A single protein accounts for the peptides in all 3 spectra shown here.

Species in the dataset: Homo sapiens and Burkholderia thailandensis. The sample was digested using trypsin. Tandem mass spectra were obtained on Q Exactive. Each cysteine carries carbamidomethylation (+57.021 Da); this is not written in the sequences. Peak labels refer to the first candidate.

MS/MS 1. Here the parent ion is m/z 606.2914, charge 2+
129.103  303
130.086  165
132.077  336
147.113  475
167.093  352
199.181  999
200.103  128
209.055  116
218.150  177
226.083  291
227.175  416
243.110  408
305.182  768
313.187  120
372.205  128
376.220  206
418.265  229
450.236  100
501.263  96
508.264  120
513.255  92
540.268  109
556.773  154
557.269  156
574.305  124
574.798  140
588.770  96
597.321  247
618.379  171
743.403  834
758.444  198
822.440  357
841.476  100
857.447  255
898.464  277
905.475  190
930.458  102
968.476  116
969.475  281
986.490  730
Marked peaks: y1+ +K (147.113) | y2+ +A (218.150) | y3+ +S (305.182) | y4+ +I (418.265) | y6+ +SI (618.379) | y8+ +GM[+15.9949] (822.440) | y9+ +M[+15.9949] (969.475) | b2+ +NQ (243.110) | y1-H2O+ (129.103) | y1-NH3+ (130.086) | y8-CH4SO+ (758.444) | y9-CH4SO+ (905.475) | y10-H2O++ (540.268) | b2-NH3+ (226.083)
Peptide candidates:
* NQM[+15.9949]GM[+15.9949]SIISAK | very high, 99%

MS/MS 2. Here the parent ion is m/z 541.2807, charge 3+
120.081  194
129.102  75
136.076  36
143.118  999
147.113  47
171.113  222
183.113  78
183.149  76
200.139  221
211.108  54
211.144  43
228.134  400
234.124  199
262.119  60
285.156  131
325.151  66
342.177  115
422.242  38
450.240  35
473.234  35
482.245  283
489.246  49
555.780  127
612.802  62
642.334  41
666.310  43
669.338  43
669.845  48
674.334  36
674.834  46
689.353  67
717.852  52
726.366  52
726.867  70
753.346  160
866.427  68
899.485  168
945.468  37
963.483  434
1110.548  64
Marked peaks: y1+ +K (147.113) | y3+ +M[+15.9949]K (422.242) | y5+ +DE (666.310) | y6+ +S (753.346) | y7+ +L (866.427) | y8+ +P (963.483) | y8++ (482.245) | y9+ +F (1110.548) | y9++ (555.780) | y10++ +N (612.802) | y11++ +L (669.338) | y12++ +N (726.366) | b2+ +GL (171.113) | b3+ +N (285.156) | y1-H2O+ (129.102) | y5-NH3++ (325.151) | y8-CH4SO+ (899.485) | y8-H2O+ (945.468) | y8-H2O++ (473.234) | y12-NH3++ (717.852) | a2+ (143.118) | PL-CO internal (183.149) | LN-CO internal (200.139) | PL internal (211.144) | LN internal (228.134) | NF-CO internal (234.124) | NF internal (262.119) | NLN internal (342.177) | NLNF internal (489.246) | imm F (120.081) | y11++ isotope (669.845) | y12++ isotope (726.867)
Peptide candidates:
* GLNLNFPLSDEM[+15.9949]KK | very high, 99%

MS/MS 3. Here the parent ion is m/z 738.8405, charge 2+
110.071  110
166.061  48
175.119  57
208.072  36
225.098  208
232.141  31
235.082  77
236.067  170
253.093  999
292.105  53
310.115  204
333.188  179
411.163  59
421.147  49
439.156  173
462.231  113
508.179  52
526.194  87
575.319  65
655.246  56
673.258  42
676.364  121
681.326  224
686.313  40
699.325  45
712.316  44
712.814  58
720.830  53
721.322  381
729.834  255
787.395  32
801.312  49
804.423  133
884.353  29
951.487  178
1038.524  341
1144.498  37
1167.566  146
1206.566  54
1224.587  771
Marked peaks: y1+ +R (175.119) | y2+ +G (232.141) | y3+ +T (333.188) | y4+ +E (462.231) | y5+ +L (575.319) | y6+ +T (676.364) | y7+ +Q (804.423) | y8+ +F (951.487) | y9+ +S (1038.524) | y10+ +E (1167.566) | y11+ +G (1224.587) | y12++ +H (681.326) | b2+ +DH (253.093) | b3+ +G (310.115) | b4+ +E (439.156) | b5+ +S (526.194) | b6+ +F (673.258) | b7+ +Q (801.312) | b10+ +TLE (1144.498) | y7-NH3+ (787.395) | y11-H2O+ (1206.566) | b2-H2O+ (235.082) | b3-H2O+ (292.105) | b4-H2O+ (421.147) | b5-H2O+ (508.179) | b6-H2O+ (655.246) | b8-H2O+ (884.353) | a2+ (225.098) | a4+ (411.163) | parent-H2O++ (729.834) | imm H (110.071)
Peptide candidates:
* DHGESFQTLETGR | very high, 99%

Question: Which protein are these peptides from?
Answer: Glutamate/aspartate periplasmic-binding protein (gltI, A0AAW9D4T4, Burkholderia thailandensis).

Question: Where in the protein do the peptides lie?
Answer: NQMGMSIISAK (135-145), DHGESFQTLETGR (146-158), GLNLNFPLSDEMKK (238-251).

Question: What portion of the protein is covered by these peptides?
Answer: 15% coverage, from 38 of 262 residues.